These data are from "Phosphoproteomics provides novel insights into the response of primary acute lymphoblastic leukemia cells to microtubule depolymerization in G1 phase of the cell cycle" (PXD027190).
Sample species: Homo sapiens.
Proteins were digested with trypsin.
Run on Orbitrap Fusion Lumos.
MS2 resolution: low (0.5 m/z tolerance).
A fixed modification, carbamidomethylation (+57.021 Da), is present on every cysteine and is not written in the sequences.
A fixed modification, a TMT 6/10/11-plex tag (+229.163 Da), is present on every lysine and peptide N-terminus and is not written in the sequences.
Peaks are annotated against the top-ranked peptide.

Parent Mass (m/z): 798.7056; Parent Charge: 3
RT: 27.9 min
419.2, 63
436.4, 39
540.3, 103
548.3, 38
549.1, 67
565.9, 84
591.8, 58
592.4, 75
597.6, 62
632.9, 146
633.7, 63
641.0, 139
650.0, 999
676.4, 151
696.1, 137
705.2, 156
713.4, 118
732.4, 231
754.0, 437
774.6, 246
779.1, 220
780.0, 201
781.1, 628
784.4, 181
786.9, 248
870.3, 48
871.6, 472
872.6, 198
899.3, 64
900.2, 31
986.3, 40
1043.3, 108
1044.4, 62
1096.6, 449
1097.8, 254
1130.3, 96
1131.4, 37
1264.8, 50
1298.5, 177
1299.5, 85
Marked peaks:
419.2,y3
548.3,y4
732.4,y6
899.3,y7
986.3,y8
1043.3,y9
1130.3,y10
565.9,y10++
1298.5,y12
650.0,y12++
870.3,y16++
784.4,b6
871.6,b7
436.4,b7++
1096.6,b9
597.6,b10++
1264.8,b11
632.9,b11++
676.4,b12++
592.4,y11-H2O++
713.4,y14-H3PO4++
696.1,b13-H2O++
872.6,b7 M+1
900.2,y7 M+1
1044.4,y9 M+1
1097.8,b9 M+1
1131.4,y10 M+1
1299.5,y12 M+1
Best candidate: LIAGAESPQPASGSS(+79.97)PSEEDR
Match confidence: strong
Other possibilities: nothing close
Formula: C93[13C]4H158N26[15N]O41P | Calculated monoisotopic mass: 2393.0951 Da | Precursor mass error: -0.0 ppm | Bond coverage: 12 of 20